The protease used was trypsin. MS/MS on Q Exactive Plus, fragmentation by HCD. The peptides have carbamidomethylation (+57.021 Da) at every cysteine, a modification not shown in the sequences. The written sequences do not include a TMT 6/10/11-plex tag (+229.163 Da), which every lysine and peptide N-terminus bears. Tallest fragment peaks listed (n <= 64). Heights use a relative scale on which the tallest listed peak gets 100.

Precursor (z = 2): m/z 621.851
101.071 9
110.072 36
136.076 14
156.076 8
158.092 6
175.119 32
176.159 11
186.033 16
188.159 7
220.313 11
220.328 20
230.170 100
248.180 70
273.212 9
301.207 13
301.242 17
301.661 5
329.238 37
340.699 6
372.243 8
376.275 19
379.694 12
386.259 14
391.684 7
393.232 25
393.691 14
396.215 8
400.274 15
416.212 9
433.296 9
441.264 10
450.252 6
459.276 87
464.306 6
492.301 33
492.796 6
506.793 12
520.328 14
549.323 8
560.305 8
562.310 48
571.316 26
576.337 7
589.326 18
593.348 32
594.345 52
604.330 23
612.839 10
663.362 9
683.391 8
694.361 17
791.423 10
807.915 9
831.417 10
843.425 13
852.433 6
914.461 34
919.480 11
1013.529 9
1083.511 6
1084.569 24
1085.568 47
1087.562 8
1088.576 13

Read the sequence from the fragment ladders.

The precursor appears at m/z 621.851 with charge 2+; its neutral mass is 1241.687 Da.

Stepping through the y ions from the C-terminus, beginning from water plus a proton (19.018):
y1 376.275: +357.257 = K(+229.16)
y2 433.296: +57.021 = G
y3 520.328: +87.032 = S
y4 683.391: +163.063 = Y
y5 843.425: +160.034 = C(+57.02)
y6 914.461: +71.036 = A
Subtract the last y ion from the whole peptide (MH+): 328.23 = V with the terminal +229.16

b ladder (N-terminus first), start = proton (1.007):
b1 329.238: +328.231 = V with the terminal +229.16
b2 400.274: +71.036 = A
b3 560.305: +160.031 = C(+57.02)

Matched to VACYSGK, 1241.684 Da calc.

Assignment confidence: 99%
Explained peaks: 136.076 Y immonium, 230.170 whole tag, 301.242 a1, 329.238 b1, 376.275 y1, 400.274 b2, 433.296 y2, 520.328 y3, 560.305 b3, 612.839 precursor-H2O^2, 683.391 y4, 843.425 y5, 914.461 y6